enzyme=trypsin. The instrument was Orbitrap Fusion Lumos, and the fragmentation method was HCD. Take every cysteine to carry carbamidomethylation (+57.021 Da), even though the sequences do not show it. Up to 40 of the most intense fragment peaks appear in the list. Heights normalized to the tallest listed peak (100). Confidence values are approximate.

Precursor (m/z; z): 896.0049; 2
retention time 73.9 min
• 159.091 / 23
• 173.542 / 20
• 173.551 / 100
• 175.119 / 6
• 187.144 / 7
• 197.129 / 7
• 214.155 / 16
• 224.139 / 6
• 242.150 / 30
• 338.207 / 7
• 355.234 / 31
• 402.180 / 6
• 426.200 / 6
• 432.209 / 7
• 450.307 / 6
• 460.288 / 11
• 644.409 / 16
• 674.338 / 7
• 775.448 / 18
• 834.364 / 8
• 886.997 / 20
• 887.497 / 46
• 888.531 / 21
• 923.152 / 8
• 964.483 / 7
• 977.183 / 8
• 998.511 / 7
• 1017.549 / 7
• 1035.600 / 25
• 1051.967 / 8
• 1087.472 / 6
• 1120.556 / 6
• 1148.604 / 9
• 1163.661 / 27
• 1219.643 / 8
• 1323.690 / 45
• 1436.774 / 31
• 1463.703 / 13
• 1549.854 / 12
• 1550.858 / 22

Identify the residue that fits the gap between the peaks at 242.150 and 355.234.
The gap equals 113.084 and corresponds to leucine or isoleucine (L/I), which has a residue mass of 113.084.

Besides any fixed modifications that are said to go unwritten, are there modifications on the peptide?
The answer is no.

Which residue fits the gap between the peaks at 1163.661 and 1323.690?
The match is cysteine (C) with carbamidomethylation: gap 160.029, residue mass 160.031.

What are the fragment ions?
[(175.12, "y1"), (214.16, "a2"), (224.14, "b2-H2O"), (242.15, "b2"), (338.21, "b3-NH3"), (355.23, "b3"), (402.18, "internal LCQ"), (450.31, "b4-H2O"), (460.29, "y4"), (644.41, "y6"), (775.45, "y7"), (887.00, "prec-H2O++"), (887.50, "prec-NH3++"), (888.53, "y8"), (1035.60, "y9"), (1163.66, "y10"), (1323.69, "y11"), (1436.77, "y12"), (1549.85, "y13"), (1550.86, "y13 iso1")]

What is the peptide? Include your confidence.
- QLLLCQFLMALSVVR, probability 99%

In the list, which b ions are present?
b2 and b3.

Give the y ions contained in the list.
y1, y4, y6, y7, y8, y9, y10, y11, y12 and y13.

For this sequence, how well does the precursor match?
The mass error is +0.3 ppm, as the calculated m/z is 896.0046.